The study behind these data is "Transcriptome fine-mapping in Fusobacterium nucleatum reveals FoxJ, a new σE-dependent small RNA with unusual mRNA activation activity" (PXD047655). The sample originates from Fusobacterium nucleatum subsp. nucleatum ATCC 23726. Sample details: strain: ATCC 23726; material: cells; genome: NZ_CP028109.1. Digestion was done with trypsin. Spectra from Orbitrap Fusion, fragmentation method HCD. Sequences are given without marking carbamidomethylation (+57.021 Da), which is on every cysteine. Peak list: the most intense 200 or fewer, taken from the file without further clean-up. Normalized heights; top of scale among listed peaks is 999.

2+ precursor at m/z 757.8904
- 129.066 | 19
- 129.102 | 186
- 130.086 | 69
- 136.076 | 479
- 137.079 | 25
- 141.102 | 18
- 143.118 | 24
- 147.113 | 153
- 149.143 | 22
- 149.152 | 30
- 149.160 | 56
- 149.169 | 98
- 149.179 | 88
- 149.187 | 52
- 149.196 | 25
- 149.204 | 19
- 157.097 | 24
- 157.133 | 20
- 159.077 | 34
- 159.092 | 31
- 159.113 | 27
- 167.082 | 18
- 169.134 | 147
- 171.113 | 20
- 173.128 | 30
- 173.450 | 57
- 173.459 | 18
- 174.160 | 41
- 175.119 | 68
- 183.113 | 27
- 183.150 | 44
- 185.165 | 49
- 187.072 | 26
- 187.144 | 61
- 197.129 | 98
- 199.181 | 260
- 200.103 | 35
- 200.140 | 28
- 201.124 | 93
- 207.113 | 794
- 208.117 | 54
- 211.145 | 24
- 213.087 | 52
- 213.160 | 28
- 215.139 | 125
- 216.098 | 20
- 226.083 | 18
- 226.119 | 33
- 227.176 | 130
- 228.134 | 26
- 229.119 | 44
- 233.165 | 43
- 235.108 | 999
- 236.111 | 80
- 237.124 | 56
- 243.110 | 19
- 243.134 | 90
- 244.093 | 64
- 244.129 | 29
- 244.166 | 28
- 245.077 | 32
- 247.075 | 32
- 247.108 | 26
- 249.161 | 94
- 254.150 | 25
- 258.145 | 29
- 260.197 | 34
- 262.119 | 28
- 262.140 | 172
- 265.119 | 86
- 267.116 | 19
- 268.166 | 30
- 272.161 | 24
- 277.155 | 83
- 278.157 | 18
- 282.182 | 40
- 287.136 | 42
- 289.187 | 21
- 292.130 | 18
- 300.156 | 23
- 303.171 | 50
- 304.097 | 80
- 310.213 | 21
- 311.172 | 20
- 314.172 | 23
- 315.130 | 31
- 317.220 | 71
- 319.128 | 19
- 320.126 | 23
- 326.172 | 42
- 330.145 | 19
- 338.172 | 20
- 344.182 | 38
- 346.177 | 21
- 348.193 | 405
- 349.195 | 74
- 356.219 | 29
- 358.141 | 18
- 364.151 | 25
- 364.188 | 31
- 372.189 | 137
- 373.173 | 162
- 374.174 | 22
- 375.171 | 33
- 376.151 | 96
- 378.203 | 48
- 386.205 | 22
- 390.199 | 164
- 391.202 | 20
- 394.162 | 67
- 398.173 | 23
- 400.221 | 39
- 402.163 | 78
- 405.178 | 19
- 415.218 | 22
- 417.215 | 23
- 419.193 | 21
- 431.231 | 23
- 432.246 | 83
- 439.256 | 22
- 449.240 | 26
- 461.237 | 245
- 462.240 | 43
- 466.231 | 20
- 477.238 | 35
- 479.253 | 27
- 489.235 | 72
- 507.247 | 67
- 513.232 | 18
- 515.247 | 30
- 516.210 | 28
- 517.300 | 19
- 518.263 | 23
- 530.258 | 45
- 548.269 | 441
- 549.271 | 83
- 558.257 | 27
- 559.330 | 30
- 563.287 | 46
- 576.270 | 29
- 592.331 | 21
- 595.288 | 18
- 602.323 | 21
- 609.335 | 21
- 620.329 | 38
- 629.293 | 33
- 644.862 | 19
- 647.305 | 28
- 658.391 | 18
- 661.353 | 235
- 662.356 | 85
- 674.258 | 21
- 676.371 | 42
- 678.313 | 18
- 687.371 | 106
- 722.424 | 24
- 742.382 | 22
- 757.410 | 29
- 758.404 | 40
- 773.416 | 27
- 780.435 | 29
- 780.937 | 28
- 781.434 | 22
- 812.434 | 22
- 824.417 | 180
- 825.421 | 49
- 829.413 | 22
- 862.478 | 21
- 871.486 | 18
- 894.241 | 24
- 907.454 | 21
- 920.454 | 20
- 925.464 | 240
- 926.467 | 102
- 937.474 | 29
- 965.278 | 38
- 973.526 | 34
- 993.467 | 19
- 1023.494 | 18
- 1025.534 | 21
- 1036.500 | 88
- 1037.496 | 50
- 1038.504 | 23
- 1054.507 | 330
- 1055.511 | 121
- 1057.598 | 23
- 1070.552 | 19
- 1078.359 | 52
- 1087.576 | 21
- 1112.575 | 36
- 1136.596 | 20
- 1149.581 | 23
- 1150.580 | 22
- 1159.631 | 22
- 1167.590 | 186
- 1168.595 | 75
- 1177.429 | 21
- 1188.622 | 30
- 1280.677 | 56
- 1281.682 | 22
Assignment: AYLIETYLSAQDK, firm, 99%
Modifications: none
Chemical formula: C69H107N15O23
Theoretical neutral mass: 1513.7664 Da
Precursor mass error: -0.1 ppm
Fragment ions:
mz,ion
129.102,y(1)-H2O
130.086,y(1)-NH3
136.076,imm Y
137.079,imm Y iso1
147.113,y(1)
159.077,internal SA
173.128,internal LS-CO
183.113,internal LS-H2O
199.181,internal LI-CO
200.103,internal AQ
201.124,internal LS
207.113,a(2)
208.117,a(2) iso1
215.139,internal IE-CO
216.098,internal QD-CO
227.176,internal LI
235.108,b(2)
236.111,b(2) iso1
237.124,internal TY-CO
243.134,internal IE
244.093,internal QD
244.129,y(2)-H2O
247.108,internal TY-H2O
249.161,internal YL-CO
254.150,internal LSA-H2O
262.140,y(2)
265.119,internal TY
272.161,internal LSA
277.155,internal YL
278.157,internal YL iso1
287.136,internal SAQ
315.130,internal AQD
326.172,internal IET-H2O
344.182,internal IET
346.177,internal YLS-H2O
348.193,b(3)
349.195,b(3) iso1
356.219,internal LIE
364.188,internal YLS
372.189,y(3)-H2O
373.173,y(3)-NH3
374.174,y(3)-NH3 iso1
376.151,internal ETY-H2O
378.203,internal TYL
390.199,y(3)
391.202,y(3) iso1
394.162,internal ETY
400.221,internal LSAQ
402.163,internal SAQD
461.237,y(4)
462.240,y(4) iso1
507.247,internal IETY
530.258,y(5)-H2O
548.269,y(5)
549.271,y(5) iso1
661.353,y(6)
662.356,y(6) iso1
824.417,y(7)
825.421,y(7) iso1
907.454,y(8)-H2O
925.464,y(8)
926.467,y(8) iso1
1036.500,y(9)-H2O
1037.496,y(9)-H2O iso1
1038.504,y(9)-H2O iso2
1054.507,y(9)
1055.511,y(9) iso1
1149.581,y(10)-H2O
1150.580,y(10)-H2O iso1
1167.590,y(10)
1168.595,y(10) iso1
1280.677,y(11)
1281.682,y(11) iso1